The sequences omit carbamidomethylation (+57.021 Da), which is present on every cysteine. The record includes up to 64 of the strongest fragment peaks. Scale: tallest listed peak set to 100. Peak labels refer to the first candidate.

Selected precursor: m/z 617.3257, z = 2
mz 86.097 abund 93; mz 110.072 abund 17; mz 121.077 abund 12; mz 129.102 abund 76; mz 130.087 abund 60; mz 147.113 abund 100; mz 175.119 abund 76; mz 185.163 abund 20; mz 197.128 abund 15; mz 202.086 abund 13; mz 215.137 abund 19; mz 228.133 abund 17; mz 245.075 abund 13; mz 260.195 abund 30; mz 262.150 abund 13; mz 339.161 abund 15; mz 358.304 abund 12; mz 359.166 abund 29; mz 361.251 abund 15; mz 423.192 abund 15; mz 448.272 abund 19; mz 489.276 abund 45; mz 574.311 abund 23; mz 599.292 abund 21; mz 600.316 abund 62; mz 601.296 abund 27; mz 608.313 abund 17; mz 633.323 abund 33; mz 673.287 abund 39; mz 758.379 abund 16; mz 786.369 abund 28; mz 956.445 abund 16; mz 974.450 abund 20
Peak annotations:
147.113 y1 +K
260.195 y2 +L
448.272 y4 +ST
673.287 b6
786.369 b7 +I
974.450 b9 +ST
129.102 y1-H2O
130.087 y1-NH3
956.445 b9-H2O
758.379 a7
608.313 precursor-H2O++
197.128 int TL-H2O
215.137 int TL
86.097 L/I immonium
What it could be:
- ERENSGISTLK 99%
Mods: none
Precursor mass error: +0.6 ppm
Matched intensity: 54%
Protein match: DNA mismatch repair protein MutS (mutS, Q04I96)
Residues: 441-451
Protein's organism: Streptococcus pneumoniae
Observed mass: 1232.637 Da
Order taken from the database: E1-G6, S8-T9

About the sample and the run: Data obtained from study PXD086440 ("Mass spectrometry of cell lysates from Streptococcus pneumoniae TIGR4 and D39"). The study's record names Streptococcus pneumoniae TIGR4 and Streptococcus pneumoniae D39. Filtered lysates separated on Superdex 75 SEC; fractions 4-5 concentrated (10 kDa cutoff), run on 12% SDS-PAGE, Coomassie-stained bands excised and trypsin-digested; LC-MS/MS on Q Exactive HF. Experimental condition: strain: TIGR4; genotype: wild type; material: cell lysate; extract: size-exclusion fractions 4-5, >10 kDa, SDS-PAGE band. The digest was prepared with trypsin. The instrument was Q Exactive HF.